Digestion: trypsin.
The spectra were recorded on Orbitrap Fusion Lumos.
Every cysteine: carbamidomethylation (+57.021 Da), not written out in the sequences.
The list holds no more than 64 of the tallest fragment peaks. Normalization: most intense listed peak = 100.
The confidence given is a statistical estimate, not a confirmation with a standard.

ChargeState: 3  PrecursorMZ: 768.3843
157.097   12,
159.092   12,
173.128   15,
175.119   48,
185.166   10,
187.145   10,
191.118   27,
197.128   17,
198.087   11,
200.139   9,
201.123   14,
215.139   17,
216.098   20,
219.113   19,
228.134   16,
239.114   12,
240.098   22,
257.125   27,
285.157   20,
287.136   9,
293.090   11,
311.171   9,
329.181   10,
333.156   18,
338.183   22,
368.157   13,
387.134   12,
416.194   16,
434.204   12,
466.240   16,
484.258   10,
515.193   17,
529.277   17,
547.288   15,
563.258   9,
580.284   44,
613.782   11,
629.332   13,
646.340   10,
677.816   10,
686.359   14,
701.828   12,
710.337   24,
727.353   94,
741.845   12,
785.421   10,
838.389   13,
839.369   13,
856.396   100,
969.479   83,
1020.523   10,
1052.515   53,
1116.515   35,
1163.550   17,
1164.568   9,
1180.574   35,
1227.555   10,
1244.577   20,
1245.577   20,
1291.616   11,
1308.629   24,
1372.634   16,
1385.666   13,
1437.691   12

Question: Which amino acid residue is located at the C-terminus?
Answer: That is arginine (R).

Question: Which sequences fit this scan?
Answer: FANTLVGVQQEM(ox)LEFNQYR - probable, 90%

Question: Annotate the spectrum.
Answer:
157.097,int. VG
175.119,y1
187.145,int. TL-28
191.118,a2
197.128,int. TL-18
198.087,int. NT-18
200.139,int. VQ-28
215.139,int. TL
216.098,int. NT
219.113,b2
228.134,int. VQ
257.125,int. QQ
285.157,int. GVQ
287.136,int. ANT
311.171,int. NTL-18
329.181,int. NTL
333.156,b3
338.183,y2
416.194,b4-18
434.204,b4
466.240,y3
529.277,b5-18
547.288,b5
563.258,y4-17
580.284,y4
629.332,b6-17
727.353,y5
785.421,b8-17
838.389,y6-18
839.369,y6-17
856.396,y6
969.479,y7
1052.515,y8-64
1116.515,y8
1227.555,y9-18

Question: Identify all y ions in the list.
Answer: y1, y2, y3, y4, y5, y6, y7 and y8.

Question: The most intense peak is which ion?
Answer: m/z: 856.396 | Ion: y6 | Description: the last 6 residues (EFNQYR), charge 1+

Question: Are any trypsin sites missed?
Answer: None.